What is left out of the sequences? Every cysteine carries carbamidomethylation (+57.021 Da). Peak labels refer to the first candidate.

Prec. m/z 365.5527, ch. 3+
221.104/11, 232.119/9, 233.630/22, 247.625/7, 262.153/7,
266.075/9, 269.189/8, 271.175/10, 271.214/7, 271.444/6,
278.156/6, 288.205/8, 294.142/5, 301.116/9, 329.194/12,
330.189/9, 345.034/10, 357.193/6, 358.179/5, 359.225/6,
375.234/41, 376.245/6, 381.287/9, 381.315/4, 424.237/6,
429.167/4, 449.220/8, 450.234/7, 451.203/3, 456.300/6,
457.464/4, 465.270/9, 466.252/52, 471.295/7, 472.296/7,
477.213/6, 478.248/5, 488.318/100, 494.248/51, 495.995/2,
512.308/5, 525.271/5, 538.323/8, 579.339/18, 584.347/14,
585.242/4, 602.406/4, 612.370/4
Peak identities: 488.318 is y4, 466.252 is a4, 494.248 is b4, 375.234 is y3, 329.194 is a3, 271.175 is y2-NH3, 288.205 is y2, 247.625 is b4++, 471.295 is y4-NH3, 477.213 is b4-NH3, 357.193 is b3, 512.308 is y8++
Candidates, best first:
  AREHIISLR 99%
Mods: none
Precursor error: +0.6 ppm
Backbone bonds with an ion: 6 of 8
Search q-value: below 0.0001
Protein: Polar localization protein TipN (tipN, A0A0H3C899)
Position in protein: 256-264
Organism: Caulobacter vibrioides

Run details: The sample derives from Caulobacter vibrioides NA1000. Experimental condition: strain: NA1000; material: whole cells. Enzyme: trypsin. Analysis was carried out on timsTOF Pro.